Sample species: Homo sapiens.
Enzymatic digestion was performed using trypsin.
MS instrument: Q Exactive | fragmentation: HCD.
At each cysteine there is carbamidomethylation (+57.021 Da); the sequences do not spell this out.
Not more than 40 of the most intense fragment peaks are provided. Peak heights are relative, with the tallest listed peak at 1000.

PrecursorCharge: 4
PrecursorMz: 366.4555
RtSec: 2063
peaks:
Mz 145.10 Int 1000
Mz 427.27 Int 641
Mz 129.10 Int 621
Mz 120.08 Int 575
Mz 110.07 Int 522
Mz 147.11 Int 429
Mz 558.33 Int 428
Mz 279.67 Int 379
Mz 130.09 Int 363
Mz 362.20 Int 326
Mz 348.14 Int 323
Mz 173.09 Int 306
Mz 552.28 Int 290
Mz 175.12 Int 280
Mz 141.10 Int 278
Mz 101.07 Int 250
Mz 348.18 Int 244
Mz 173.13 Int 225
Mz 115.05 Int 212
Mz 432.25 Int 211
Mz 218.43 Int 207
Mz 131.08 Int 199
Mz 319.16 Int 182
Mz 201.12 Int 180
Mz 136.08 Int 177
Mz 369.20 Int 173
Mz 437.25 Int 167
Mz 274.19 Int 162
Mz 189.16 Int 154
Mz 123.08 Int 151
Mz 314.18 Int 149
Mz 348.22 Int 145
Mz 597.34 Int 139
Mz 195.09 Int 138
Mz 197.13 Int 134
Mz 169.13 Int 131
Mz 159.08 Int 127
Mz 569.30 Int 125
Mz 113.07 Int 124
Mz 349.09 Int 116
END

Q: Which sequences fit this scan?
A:
#1 TAPPSK(gg)VVHLGDK, high

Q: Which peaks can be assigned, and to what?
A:
| m/z | ion |
|---|---|
| 110.07 | immonium H |
| 129.10 | y1-H2O+ |
| 130.09 | y1-NH3+ |
| 145.10 | a2+ |
| 147.11 | y1+ |
| 173.09 | b2+ |
| 319.16 | y3+ |
| 362.20 | precursor-NH3++++ |
| 432.25 | y4+ |
| 552.28 | y5-NH3+ |
| 569.30 | y5+ |
| 597.34 | y10++ |

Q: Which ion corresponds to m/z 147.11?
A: What appears at m/z 147.11 is y1+, namely the last residue (K), charge 1+.

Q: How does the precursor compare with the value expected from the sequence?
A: By calculation the m/z is 366.4558, which means an error of -0.7 ppm.

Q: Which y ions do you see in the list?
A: y1, y3, y4, y5 and y10.